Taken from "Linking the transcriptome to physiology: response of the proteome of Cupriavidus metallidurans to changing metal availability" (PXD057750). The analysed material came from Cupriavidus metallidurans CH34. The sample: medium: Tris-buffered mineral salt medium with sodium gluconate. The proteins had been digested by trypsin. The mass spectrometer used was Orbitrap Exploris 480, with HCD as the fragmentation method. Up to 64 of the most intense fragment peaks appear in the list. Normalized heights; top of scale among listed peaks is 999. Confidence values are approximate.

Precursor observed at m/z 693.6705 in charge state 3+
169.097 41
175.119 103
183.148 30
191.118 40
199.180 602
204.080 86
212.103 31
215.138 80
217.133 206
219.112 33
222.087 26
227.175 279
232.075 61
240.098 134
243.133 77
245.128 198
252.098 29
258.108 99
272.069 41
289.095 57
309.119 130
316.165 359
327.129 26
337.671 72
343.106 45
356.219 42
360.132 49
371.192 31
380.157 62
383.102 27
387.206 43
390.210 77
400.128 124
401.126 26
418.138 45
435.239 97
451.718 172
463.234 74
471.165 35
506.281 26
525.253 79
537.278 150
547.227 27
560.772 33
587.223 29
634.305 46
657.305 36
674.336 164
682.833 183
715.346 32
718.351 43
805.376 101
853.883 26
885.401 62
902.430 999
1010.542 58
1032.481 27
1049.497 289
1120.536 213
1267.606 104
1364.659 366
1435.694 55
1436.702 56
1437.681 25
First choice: LLEQC[+57.0215]APFAFPMHFSQR
Probability correct: 0.99
Other contenders: none close
Molecular formula: C95H139N25O24S2
Monoisotopic mass: 2077.9866 Da
Precursor error: +1.5 ppm
Matched intensity: 89%
Bonds covered: 13 of 16
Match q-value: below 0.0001
Organism: Cupriavidus metallidurans
Measured neutral mass: 2077.990 Da
Order not shown by the fragments: Q4-C5, S15-Q16
Annotation:
m/z 169.097: internal-AP
m/z 175.119: y1+
m/z 191.118: internal-FA-CO
m/z 199.180: a2+
m/z 204.080: internal-C[+57.0215]A-CO
m/z 215.138: internal-LE-CO
m/z 217.133: internal-PF-CO
m/z 219.112: internal-FA
m/z 227.175: b2+
m/z 232.075: internal-C[+57.0215]A
m/z 240.098: internal-EQ-H2O
m/z 243.133: internal-LE
m/z 245.128: internal-PF
m/z 258.108: internal-EQ
m/z 289.095: internal-QC[+57.0215]
m/z 316.165: internal-APF
m/z 337.671: y5++
m/z 356.219: b3+
m/z 360.132: internal-QC[+57.0215]A
m/z 371.192: internal-LEQ
m/z 387.206: internal-APFA
m/z 390.210: y3+
m/z 400.128: internal-EQC[+57.0215]-H2O
m/z 418.138: internal-EQC[+57.0215]
m/z 451.718: y7++
m/z 463.234: internal-PFAF
m/z 525.253: y8++
m/z 537.278: y4+
m/z 560.772: y9++
m/z 634.305: y10++
m/z 657.305: y5-NH3+
m/z 674.336: y5+
m/z 682.833: y11++
m/z 715.346: b6+
m/z 718.351: y12++
m/z 805.376: y6+
m/z 853.883: y14-NH3++
m/z 885.401: y7-NH3+
m/z 902.430: y7+
m/z 1032.481: y8-NH3+
m/z 1049.497: y8+
m/z 1120.536: y9+
m/z 1267.606: y10+
m/z 1364.659: y11+
m/z 1435.694: y12+
m/z 1436.702: y12+ iso1